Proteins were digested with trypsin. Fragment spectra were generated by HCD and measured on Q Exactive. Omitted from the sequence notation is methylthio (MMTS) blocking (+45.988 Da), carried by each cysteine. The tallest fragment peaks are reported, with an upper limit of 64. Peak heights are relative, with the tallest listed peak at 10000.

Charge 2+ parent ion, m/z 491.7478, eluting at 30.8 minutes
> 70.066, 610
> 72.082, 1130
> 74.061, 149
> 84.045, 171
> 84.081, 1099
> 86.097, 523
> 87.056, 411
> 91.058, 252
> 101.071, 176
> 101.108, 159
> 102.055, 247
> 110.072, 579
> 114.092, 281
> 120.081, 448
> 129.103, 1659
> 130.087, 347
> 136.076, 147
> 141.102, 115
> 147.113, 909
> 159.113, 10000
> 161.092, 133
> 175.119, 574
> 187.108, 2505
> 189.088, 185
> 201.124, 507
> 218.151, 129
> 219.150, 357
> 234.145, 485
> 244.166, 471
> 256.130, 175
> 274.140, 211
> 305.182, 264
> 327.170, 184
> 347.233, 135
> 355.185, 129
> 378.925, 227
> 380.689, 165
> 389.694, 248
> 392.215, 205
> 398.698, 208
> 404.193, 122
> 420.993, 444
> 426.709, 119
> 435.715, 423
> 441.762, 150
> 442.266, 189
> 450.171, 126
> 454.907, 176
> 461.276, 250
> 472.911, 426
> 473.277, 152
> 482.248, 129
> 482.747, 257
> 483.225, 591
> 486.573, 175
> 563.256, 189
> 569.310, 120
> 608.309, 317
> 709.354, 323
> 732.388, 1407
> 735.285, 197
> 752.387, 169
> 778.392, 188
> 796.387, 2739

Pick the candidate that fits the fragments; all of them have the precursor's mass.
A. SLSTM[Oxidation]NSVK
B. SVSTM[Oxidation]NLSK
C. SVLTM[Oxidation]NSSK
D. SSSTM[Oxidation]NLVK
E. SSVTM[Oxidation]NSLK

Select B (SVSTM[Oxidation]NLSK). Per candidate, the matched b and y ions number 2 for A, 11 for B, 5 for C, 1 for D and 7 for E.

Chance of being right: 0.99
Assignments: [(72.08, "Imm-V"), (74.06, "Imm-T"), (84.08, "Imm-K-NH3"), (86.10, "Imm-L/I"), (87.06, "Imm-N"), (101.11, "Imm-K"), (129.10, "y1-H2O"), (130.09, "y1-NH3"), (147.11, "y1"), (159.11, "a2"), (161.09, "ST-CO internal"), (187.11, "b2"), (189.09, "ST internal"), (201.12, "LS internal"), (234.15, "y2"), (256.13, "b3-H2O"), (274.14, "b3"), (347.23, "y3"), (355.19, "y6²⁺"), (389.69, "y7-H2O²⁺"), (398.70, "y7²⁺"), (461.28, "y4"), (482.75, "prec-H2O²⁺"), (608.31, "y5"), (709.35, "y6"), (732.39, "y7-CH4SO"), (796.39, "y7")]